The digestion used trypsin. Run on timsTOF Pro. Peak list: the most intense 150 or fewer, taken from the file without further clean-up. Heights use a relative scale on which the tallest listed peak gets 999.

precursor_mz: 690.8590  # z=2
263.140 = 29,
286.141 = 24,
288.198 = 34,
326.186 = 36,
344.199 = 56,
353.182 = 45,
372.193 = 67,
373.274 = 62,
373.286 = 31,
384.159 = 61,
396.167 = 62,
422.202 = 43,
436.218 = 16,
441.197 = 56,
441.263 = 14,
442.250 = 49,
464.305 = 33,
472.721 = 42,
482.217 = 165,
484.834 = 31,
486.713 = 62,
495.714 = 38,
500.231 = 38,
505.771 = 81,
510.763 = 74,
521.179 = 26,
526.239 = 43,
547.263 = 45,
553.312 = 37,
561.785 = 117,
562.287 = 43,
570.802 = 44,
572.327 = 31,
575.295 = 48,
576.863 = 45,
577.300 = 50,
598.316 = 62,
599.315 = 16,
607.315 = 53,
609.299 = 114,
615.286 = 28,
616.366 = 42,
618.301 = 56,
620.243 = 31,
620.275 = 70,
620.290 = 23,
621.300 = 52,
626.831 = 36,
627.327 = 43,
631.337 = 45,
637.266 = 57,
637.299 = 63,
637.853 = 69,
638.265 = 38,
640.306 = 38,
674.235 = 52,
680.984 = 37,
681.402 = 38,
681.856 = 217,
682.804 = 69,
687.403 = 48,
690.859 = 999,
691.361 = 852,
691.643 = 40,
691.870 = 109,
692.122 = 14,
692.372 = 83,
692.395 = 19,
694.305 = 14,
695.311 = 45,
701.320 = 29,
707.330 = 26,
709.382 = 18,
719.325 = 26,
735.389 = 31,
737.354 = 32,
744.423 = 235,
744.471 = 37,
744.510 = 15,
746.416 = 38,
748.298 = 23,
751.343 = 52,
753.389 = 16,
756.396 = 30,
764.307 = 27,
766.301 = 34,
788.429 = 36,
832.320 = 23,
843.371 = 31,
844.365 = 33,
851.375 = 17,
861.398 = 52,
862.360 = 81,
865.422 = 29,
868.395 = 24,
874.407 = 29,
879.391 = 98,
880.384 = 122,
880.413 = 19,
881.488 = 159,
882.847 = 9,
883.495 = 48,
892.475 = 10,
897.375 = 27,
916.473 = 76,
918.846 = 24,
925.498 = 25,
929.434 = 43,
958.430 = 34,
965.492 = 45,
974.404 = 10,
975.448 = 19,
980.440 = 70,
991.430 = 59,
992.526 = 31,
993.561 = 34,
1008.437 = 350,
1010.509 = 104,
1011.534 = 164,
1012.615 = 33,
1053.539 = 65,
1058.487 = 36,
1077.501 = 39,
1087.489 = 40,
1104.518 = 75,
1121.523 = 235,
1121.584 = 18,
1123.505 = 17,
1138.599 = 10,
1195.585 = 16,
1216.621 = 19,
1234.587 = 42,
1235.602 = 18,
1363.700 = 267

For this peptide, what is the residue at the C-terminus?
Lysine (K).

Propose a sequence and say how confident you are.
ELQEHGANELLK - high

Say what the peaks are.
690.859: precursor^2+, 691.361: precursor^2+ isotope, 1008.437: b9, 744.423: y7, 1121.523: b10, 681.856: precursor-18^2+, 482.217: b4-18, 881.488: y8, 609.299: b11-17^2+, 1010.509: y9, 879.391: b8, 862.360: b8-17, 505.771: y9^2+, 1104.518: b10-17, 620.275: b5-17, 980.440: a9, 637.299: b5, 991.430: b9-17, 344.199: y6^2+, 861.398: b8-18, 687.403: y6, 353.182: b3-18, 616.366: y5, 1234.587: b11, 495.714: b9-18^2+, 500.231: b4, 373.286: y3, 992.526: y9-18, 694.305: b6, 1138.599: y10

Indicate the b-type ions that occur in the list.
b4, b5, b6, b8, b9, b10 and b11.

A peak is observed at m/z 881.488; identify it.
Ion y8 is the peak at m/z 881.488: the last 8 residues (HGANELLK), charge 1+.

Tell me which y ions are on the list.
y3, y5, y6, y7, y8, y9 and y10.